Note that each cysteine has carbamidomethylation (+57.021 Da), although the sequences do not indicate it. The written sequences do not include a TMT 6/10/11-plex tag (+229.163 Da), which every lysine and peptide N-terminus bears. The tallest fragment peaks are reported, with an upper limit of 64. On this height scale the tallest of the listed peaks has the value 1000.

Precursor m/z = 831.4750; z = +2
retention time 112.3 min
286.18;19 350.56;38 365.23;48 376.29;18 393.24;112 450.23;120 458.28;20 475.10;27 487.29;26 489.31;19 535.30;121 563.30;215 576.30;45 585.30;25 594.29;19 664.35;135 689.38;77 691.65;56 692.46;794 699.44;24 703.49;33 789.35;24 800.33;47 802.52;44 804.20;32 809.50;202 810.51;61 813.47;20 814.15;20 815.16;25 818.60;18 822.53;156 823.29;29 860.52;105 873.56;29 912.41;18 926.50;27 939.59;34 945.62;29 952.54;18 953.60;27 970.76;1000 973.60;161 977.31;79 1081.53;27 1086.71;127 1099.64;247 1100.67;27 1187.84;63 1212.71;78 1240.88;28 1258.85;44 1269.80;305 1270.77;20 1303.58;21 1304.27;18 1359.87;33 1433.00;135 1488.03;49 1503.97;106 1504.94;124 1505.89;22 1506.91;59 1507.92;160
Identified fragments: y5+ at 576.30, y6+ at 689.38, y7+ at 802.52, y8+ at 873.56, y9+ at 970.76, y10+ at 1099.64, y11+ at 1212.71, y12+ at 1269.80, b1+ at 393.24, b2+ at 450.23, b3+ at 563.30, b4+ at 692.46, b5+ at 789.35, b6+ at 860.52, b7+ at 973.60, b8+ at 1086.71, b9+ at 1187.84, b10+ at 1258.85, b11+ at 1359.87, y2-NH3+ at 286.18, y4-NH3+ at 458.28, y9-H2O+ at 952.54, y9-NH3+ at 953.60, b10-H2O+ at 1240.88, a1+ at 365.23, a3+ at 535.30, a4+ at 664.35, a7+ at 945.62, precursor-H2O++ at 822.53, y10+ isotope at 1100.67, y12+ isotope at 1270.77
Best hit: YGLEPALLTATQR
Confidence: secure, 99%
Molecular formula: C72[13C]4H125N18[15N]O22; Calculated mass: 1660.9351 Da; Precursor mass error: +0.2 ppm; Intensity explained: 73%; Cleavages seen: 11 of 12; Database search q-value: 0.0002; Source protein: Regulator of MON1-CCZ1 complex N-terminal domain-containing protein (PAPYR_3464, A0ABQ8UPP9); Location: 561-573; Taxon: Paratrimastix pyriformis; Measured neutral mass: 1660.935 Da

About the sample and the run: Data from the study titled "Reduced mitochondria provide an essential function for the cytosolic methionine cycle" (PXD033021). Origin (species): Paratrimastix pyriformis. Enzymatic digestion was performed using trypsin. Instrument = Orbitrap Fusion; fragmentation = CID. MS2 resolution: low (0.5 m/z tolerance).